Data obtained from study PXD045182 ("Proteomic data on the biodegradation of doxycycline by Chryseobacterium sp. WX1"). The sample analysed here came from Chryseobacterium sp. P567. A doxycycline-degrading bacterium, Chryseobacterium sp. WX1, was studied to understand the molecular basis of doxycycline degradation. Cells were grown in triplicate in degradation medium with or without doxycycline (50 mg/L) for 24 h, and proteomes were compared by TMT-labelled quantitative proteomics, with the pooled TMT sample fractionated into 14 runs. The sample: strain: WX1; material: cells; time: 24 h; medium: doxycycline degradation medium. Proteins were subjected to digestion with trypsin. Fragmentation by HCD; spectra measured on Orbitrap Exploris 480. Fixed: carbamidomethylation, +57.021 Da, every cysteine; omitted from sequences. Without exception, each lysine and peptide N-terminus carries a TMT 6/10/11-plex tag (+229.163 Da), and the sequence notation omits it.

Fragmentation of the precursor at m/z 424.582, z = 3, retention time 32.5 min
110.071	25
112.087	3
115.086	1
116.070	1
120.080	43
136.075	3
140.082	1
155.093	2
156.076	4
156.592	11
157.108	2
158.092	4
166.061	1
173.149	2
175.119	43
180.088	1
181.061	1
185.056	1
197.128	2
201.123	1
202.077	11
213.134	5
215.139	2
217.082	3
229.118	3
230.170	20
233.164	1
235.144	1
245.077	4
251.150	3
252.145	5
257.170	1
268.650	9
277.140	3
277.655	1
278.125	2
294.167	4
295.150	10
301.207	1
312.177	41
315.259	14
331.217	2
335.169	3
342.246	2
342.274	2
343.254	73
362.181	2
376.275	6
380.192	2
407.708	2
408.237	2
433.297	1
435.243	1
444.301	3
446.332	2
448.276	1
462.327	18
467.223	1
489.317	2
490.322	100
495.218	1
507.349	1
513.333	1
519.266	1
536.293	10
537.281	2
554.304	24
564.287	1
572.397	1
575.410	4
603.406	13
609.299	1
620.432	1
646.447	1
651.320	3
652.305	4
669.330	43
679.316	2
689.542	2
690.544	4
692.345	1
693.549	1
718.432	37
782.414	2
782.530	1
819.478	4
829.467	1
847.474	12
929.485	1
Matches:
#1 LFIDEIHR 99%
Mods: only the fixed ones | Chemical formula: C56[13C]4H95N14[15N]O15 | Bond coverage: 7 of 7 | Specificity: one end was not made by the enzyme
Fragment annotation: 175.119 -> y1; 312.177 -> y2; 156.592 -> y2++; 213.134 -> y3++; 554.304 -> y4; 277.655 -> y4++; 669.330 -> y5; 335.169 -> y5++; 782.414 -> y6; 929.485 -> y7; 343.254 -> b1; 490.322 -> b2; 603.406 -> b3; 718.432 -> b4; 847.474 -> b5; 157.108 -> y1-H2O; 158.092 -> y1-NH3; 294.167 -> y2-H2O; 295.150 -> y2-NH3; 408.237 -> y3-NH3; 536.293 -> y4-H2O; 537.281 -> y4-NH3; 268.650 -> y4-H2O++; 651.320 -> y5-H2O; 652.305 -> y5-NH3; 829.467 -> b5-H2O; 315.259 -> a1; 462.327 -> a2; 575.410 -> a3; 819.478 -> a5; 201.123 -> internal-ID-CO; 217.082 -> internal-DE-CO; 229.118 -> internal-ID; 245.077 -> internal-DE; 251.150 -> internal-IH; 362.181 -> internal-EIH-H2O; 380.192 -> internal-EIH; 495.218 -> internal-DEIH; 110.071 -> imm. H; 112.087 -> imm. R-NH3; 120.080 -> imm. F; 230.170 -> tag ion